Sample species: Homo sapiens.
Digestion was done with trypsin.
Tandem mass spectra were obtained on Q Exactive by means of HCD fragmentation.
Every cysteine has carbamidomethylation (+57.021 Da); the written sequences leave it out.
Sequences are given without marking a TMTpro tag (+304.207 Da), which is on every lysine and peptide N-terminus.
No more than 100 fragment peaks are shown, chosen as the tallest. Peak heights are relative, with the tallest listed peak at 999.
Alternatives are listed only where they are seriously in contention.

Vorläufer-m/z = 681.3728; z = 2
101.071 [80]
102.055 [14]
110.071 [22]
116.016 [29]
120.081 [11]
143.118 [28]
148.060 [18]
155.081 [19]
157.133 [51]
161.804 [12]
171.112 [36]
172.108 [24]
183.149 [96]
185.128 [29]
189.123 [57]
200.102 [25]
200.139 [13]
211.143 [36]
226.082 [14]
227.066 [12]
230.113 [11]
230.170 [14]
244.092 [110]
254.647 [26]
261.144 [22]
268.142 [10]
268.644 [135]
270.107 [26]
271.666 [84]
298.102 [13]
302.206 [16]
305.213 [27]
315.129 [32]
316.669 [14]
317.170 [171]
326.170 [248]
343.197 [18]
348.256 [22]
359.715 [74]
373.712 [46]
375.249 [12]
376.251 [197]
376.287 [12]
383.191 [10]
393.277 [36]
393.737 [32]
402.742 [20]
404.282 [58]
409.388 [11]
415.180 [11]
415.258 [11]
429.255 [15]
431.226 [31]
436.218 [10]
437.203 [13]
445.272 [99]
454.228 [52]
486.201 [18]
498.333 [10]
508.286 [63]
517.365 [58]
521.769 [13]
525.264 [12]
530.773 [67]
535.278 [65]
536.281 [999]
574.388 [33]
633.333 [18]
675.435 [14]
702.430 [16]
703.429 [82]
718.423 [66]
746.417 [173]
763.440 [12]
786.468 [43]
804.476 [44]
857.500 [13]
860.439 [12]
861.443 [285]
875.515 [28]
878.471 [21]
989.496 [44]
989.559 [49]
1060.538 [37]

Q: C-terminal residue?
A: L/I (leucine or isoleucine).

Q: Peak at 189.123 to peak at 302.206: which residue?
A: The spacing of 113.083 matches leucine or isoleucine (L/I), whose residue mass is 113.084.

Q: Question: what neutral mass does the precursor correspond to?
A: Evaluating 2 × (m/z − 1.00728) gives 1360.731 Da.

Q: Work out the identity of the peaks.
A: b2 = 536.28, b5 = 861.44, int PLD = 326.17, b1 = 376.25, b4 = 746.42, int DQ = 244.09, int PL-CO = 183.15, imm(Q) = 101.07, a4 = 718.42, a2 = 508.29, y2 = 189.12, int PLDQ = 454.23, int AI-CO = 157.13, b6 = 989.50, b7 = 1060.54, y2-H2O = 171.11, int PL = 211.14, int DQA = 315.13, int AI = 185.13, tag ion = 305.21, int QA = 200.10, int QA-CO = 172.11, a1 = 348.26, int CPLD = 486.20, b3 = 633.33, y3 = 302.21, int PLDQA = 525.26

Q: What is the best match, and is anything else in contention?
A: {"ACPLDQAIGL": 0.99}

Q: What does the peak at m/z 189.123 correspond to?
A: m/z 189.123 = y2; the last 2 residues (GL), charge 1+.

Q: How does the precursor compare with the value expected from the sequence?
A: Theoretical m/z 681.3745; mass error -2.6 ppm.

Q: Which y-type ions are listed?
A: y2 and y3.

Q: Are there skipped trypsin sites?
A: Zero.